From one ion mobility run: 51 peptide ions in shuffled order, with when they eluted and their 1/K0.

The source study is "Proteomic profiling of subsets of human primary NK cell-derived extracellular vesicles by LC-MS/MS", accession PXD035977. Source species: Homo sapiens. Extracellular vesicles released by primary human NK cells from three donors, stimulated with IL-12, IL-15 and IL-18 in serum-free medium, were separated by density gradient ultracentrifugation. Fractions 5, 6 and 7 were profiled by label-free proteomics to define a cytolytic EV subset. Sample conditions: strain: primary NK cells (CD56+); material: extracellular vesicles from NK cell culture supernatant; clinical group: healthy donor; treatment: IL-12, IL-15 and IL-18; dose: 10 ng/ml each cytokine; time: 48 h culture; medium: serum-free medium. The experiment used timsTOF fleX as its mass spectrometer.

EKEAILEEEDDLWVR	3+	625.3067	32.5	0.878
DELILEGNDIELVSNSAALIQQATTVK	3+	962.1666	59.1	1.179
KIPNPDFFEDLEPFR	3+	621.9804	45.8	0.914
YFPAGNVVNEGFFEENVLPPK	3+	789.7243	47.8	1.009
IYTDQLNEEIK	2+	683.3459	22.3	0.978
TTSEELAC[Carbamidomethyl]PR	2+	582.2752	10.2	0.892
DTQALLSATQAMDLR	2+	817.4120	38.1	1.091
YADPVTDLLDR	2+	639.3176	36.1	0.940
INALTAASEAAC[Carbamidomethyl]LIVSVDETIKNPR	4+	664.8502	58.5	0.910
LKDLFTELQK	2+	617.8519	25.4	0.946
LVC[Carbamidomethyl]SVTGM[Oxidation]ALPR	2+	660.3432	25.5	0.964
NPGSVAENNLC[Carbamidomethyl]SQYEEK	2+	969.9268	17.2	1.121
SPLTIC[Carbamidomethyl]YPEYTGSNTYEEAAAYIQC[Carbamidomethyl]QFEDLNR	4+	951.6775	58.1	1.119
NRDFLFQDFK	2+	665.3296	28.0	0.976
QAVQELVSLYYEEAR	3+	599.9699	41.9	0.893
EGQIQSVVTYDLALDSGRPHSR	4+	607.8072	28.1	0.871
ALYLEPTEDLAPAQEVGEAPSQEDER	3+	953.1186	36.4	1.028
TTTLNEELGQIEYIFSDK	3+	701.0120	55.2	0.921
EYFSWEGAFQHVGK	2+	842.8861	33.0	1.088
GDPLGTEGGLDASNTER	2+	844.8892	19.6	1.040
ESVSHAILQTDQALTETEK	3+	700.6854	27.7	0.946
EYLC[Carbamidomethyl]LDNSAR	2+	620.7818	19.4	0.914
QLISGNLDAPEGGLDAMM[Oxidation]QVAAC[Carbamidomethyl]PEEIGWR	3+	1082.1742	47.4	1.156
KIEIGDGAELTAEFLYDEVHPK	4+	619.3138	45.4	0.911
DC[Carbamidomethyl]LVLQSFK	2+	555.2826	28.9	0.883
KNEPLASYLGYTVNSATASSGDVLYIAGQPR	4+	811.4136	46.2	1.076
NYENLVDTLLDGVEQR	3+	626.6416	54.1	0.908
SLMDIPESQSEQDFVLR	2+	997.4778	40.6	1.168
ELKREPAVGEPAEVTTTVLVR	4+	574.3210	24.4	0.894
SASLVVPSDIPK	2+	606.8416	26.2	0.952
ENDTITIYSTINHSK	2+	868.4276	22.0	1.101
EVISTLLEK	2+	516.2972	26.3	0.859
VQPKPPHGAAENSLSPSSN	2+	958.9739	11.0	1.101
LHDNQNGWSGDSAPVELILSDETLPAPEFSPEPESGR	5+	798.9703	54.3	1.020
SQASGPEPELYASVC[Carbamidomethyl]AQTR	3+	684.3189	25.5	0.958
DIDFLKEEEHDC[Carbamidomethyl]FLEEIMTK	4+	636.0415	48.7	0.874
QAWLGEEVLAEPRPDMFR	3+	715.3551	41.7	0.982
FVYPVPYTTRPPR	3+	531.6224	24.4	0.863
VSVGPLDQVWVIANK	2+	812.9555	45.2	1.066
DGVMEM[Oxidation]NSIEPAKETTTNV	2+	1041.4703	24.1	1.198
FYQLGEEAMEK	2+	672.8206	23.5	0.966
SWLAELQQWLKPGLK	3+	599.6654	54.9	0.871
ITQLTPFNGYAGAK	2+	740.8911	26.5	1.011
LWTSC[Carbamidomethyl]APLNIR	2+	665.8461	30.2	0.959
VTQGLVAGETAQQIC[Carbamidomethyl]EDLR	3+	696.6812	32.9	0.925
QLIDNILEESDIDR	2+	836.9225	41.6	1.067
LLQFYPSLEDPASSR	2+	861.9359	38.0	1.088
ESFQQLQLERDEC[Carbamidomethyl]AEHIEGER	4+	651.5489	22.3	0.881
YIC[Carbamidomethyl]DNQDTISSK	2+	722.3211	11.7	0.989
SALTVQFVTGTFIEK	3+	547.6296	42.9	0.880
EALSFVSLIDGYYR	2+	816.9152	53.7	1.080